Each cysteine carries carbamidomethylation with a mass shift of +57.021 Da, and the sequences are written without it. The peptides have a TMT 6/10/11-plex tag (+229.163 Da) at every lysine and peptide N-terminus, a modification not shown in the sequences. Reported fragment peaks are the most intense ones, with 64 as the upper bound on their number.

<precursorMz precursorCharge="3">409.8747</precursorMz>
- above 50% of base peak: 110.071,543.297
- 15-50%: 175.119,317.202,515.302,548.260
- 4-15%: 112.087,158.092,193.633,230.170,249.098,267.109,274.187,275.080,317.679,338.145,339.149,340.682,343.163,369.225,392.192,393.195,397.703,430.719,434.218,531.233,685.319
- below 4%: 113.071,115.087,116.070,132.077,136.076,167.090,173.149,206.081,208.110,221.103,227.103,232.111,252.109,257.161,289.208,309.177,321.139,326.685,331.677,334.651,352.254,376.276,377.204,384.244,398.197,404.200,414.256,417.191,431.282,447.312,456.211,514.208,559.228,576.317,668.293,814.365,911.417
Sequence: SPEHNCVR
Certainty: almost certain
Mods: only the fixed ones; Formula: C47[13C]4H83N16[15N]O16S; Calculated mass: 1226.6029 Da; Explained intensity: 78%; Cleavage: one end was not made by the enzyme; Stretches of unproven order: none
Assigned peaks: 110.07 immonium H; 543.30 b3; 175.12 y1; 548.26 y4; 317.20 b1; 515.30 a3; 343.16 y5 2+; 434.22 y3; 685.32 y5; 340.68 b4 2+; 531.23 y4-NH3; 230.17 tag ion; 267.11 internal EH; 158.09 y1-NH3; 275.08 internal NC; 112.09 immonium R-NH3; 249.10 internal EH-H2O; 397.70 b5 2+; 274.19 y2; 404.20 precursor-NH3 3+; 456.21 y7 2+; 289.21 a1; 911.42 y7; 252.11 internal HN; 334.65 y5-NH3 2+; 668.29 y5-NH3; 227.10 internal PE; 814.37 y6; 417.19 y3-NH3; 331.68 b4-H2O 2+; 257.16 y2-NH3; 414.26 b2

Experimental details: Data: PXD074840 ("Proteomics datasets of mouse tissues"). Species sampled: Mus musculus. Sample conditions: strain: C57BL/6N; sex: male and female mixed in TMT set. Enzyme used for proteolysis: trypsin. Recorded with HCD fragmentation (instrument: Orbitrap Exploris 240).